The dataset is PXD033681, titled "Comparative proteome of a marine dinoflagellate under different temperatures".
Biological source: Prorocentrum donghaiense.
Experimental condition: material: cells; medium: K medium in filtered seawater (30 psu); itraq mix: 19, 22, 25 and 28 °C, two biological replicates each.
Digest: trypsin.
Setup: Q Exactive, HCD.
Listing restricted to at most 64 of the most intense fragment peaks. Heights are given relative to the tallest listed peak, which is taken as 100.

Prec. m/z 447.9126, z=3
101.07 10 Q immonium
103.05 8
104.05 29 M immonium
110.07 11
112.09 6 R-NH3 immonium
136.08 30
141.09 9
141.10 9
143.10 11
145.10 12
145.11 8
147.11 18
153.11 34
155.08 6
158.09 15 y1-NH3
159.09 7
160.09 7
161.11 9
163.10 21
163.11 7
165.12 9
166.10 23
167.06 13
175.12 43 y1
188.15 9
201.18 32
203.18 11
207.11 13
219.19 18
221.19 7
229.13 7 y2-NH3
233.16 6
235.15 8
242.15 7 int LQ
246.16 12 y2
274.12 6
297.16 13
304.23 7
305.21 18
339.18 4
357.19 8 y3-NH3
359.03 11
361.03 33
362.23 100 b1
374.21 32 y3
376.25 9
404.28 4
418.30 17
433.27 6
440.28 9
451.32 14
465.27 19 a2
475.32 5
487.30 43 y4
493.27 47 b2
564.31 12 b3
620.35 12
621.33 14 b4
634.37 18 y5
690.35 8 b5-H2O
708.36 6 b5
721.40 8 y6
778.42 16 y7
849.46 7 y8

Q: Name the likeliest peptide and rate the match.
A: (itraq8)-GMAGSFLQAR - 99%